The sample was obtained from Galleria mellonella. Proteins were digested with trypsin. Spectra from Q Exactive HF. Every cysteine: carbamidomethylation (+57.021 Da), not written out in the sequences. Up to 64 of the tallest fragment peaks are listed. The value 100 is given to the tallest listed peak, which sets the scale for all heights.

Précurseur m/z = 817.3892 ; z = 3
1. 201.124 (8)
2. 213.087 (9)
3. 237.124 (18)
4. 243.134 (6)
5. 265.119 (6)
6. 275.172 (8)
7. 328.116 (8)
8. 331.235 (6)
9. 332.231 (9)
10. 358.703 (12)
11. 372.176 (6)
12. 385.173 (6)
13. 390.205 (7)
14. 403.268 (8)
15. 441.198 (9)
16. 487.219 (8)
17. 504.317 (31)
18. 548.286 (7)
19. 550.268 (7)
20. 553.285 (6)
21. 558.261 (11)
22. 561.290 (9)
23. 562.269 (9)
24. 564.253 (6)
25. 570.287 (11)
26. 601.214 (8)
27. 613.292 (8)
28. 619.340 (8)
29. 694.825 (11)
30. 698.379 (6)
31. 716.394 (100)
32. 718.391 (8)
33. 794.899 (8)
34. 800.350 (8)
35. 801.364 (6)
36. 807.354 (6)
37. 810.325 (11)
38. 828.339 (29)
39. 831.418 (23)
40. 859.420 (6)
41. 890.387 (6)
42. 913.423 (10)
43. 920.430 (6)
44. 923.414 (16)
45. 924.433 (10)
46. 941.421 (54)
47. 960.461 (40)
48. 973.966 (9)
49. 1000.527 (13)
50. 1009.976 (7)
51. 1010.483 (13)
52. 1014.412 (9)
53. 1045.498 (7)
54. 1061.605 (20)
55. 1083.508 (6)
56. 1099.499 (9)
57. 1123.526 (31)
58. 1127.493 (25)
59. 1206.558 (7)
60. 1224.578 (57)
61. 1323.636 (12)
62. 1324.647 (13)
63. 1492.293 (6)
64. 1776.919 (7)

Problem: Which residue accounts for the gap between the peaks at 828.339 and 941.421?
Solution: The interval measures 113.082 and matches leucine or isoleucine (L/I), residue mass 113.084.

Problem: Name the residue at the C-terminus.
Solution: K, lysine.

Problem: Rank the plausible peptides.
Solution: LPDDSGEGGLWVTYEDPDTAGKK [0.98]

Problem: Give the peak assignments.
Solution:
332.23,y3+
403.27,y4+
504.32,y5+
619.34,y6+
716.39,y7+
358.70,y7++
831.42,y8+
960.46,y9+
1123.53,y10+
562.27,y10++
1224.58,y11+
1323.64,y12+
441.20,b4+
828.34,b9+
941.42,b10+
1127.49,b11+
698.38,y7-H2O+
1206.56,y11-H2O+
924.43,y17-H2O++
810.33,b9-H2O+
923.41,b10-H2O+
913.42,a10+
1099.50,a11+
201.12,int. VT
213.09,int. PD
237.12,int. TY-CO
265.12,int. TY
328.12,int. PDD
385.17,int. PDTA
550.27,int. WVTY
570.29,int. PDTAGK
601.21,int. PDDSGE
1324.65,y12+ 13C

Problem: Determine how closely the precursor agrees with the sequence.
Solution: Against the calculated m/z of 817.3834, the error is +7.0 ppm.